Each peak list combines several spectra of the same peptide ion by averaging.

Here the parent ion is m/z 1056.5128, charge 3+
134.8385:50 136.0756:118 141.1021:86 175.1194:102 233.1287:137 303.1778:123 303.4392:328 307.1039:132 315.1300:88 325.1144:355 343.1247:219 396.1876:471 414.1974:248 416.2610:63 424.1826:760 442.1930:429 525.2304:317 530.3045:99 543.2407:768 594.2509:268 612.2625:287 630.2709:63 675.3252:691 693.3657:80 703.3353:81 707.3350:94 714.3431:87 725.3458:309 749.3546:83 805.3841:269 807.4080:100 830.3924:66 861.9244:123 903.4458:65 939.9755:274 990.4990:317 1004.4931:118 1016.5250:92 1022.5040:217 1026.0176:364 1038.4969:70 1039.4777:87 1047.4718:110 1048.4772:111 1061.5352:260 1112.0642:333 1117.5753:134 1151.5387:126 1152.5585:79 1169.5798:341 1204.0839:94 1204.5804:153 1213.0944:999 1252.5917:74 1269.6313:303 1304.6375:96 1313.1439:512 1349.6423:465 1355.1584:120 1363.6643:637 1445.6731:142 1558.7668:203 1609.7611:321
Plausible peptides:
1) Q(-17.03)GSSVTSLSDTAATRIPYPTESQNYNLGAR (99%)
Mods: cyclisation to pyroglutamate on Q1 | Formula: C134H211N39O50 | Order taken from the database: Q1-S4, P17-Y18, S22-Q23, G28-A29
Assigned peaks:
134.8385 50 ?
136.0756 118 imm. Y
141.1021 86 ?
175.1194 102 y1
233.1287 137 ?
303.1778 123 y3
303.4392 328 ?
307.1039 132 ?
315.1300 88 a4
325.1144 355 b4-H2O
343.1247 219 b4
396.1876 471 ?
414.1974 248 a5
416.2610 63 y4
424.1826 760 b5-H2O
442.1930 429 b5
525.2304 317 b6-H2O
530.3045 99 y5
543.2407 768 b6
594.2509 268 ?
612.2625 287 b7-H2O
630.2709 63 b7
675.3252 691 y12++
693.3657 80 y6
703.3353 81 ?
707.3350 94 ?
714.3431 87 b15-H2O++
725.3458 309 b8-H2O
749.3546 83 ?
805.3841 269 y14++
807.4080 100 y7
830.3924 66 b9
861.9244 123 y15++
903.4458 65 ?
939.9755 274 y16++
990.4990 317 y17++
1004.4931 118 y9-H2O
1016.5250 92 ?
1022.5040 217 y9
1026.0176 364 y18++
1038.4969 70 ?
1039.4777 87 ?
1047.4718 110 ?
1048.4772 111 ?
1061.5352 260 y19++
1112.0642 333 y20++
1117.5753 134 ?
1151.5387 126 y10
1152.5585 79 y10 isotope
1169.5798 341 y21++
1204.0839 94 y22-H2O++
1204.5804 153 y22-NH3++
1213.0944 999 y22++
1252.5917 74 y11
1269.6313 303 y23++
1304.6375 96 y24-NH3++
1313.1439 512 y24++
1349.6423 465 y12
1355.1584 120 y25-NH3++
1363.6643 637 y25++
1445.6731 142 b15
1558.7668 203 b16
1609.7611 321 y14

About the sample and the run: Organism of origin: Escherichia coli. Fragmentation mode: HCD.